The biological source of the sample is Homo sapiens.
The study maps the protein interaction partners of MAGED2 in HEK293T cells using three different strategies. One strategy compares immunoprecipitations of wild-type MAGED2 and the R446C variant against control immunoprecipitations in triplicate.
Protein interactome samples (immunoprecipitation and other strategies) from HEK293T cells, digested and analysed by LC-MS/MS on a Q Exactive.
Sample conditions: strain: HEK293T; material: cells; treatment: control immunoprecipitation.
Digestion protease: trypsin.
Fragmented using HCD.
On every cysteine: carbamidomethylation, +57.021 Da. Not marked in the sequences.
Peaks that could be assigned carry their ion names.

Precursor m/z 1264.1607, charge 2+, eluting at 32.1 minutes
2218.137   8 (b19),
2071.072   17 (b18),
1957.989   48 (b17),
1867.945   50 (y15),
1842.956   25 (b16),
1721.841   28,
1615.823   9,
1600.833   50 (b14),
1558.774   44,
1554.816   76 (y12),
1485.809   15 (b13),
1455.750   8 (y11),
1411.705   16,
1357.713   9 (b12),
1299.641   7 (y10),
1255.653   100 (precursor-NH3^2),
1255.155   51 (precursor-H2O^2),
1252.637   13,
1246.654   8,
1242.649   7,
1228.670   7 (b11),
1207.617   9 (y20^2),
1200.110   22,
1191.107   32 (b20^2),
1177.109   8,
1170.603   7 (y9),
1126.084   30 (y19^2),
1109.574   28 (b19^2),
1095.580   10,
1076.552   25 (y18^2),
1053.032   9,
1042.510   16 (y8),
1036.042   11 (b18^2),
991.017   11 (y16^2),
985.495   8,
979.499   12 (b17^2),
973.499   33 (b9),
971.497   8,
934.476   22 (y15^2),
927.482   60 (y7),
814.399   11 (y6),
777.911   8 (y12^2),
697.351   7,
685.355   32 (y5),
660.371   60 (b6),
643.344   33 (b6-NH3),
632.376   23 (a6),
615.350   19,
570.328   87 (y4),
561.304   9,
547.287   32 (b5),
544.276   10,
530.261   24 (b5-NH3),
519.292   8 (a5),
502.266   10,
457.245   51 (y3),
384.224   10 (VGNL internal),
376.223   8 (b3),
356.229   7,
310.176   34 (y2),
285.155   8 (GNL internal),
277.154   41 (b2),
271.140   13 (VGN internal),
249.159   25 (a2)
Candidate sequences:
1. IYVGNLPTDVREKDLEDLFYK - high, 99%
Calculated mass: 2526.3006 Da
Cleavages seen: 17 of 20
Protein match: Serine/arginine-rich splicing factor 9 (SRSF9, Q13242)
Taxon: Homo sapiens
Neutral mass: 2526.307 Da
Residues the ladder does not order: G4-N5, P7-D9